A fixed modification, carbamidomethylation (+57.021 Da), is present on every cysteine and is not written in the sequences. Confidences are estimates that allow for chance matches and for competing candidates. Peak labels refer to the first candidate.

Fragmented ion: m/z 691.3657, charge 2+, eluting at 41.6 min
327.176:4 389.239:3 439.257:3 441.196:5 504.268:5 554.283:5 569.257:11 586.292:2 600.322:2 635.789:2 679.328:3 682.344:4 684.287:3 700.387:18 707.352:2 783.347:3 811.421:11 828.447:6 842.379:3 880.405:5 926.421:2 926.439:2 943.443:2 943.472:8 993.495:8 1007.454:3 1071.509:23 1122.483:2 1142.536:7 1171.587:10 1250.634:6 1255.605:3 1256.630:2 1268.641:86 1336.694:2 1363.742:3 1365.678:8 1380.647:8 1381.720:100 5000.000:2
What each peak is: 389.239 y3 +IEK | 504.268 y4 +D | 700.387 y6 +PV | 828.447 y7 +Q | 943.472 y8 +D | 1171.587 y10 +VE | 586.292 y10^2+ | 1268.641 y11 +P | 439.257 b4 | 554.283 b5 +D | 682.344 b6 +Q | 993.495 b9 +PVD | 811.421 y7-NH3 | 926.439 y8-NH3 | 1250.634 y11-H2O | 1381.720 p | 441.196 internal PVED | 569.257 internal PVEDQ
Interpretation: IPVEDQPVDIEK - confident
Modified residues: none; Elemental formula: C61H100N14O22; Monoisotopic mass: 1380.7137 Da; Mass error: +2.3 ppm; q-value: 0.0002; Neutral mass: 1380.717 Da

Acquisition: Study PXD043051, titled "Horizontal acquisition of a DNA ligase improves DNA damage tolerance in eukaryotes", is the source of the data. Sample organism: Adineta vaga. The sample: material: whole animal soluble protein extract. Digestion was done with trypsin. Acquisition was done on timsTOF Pro.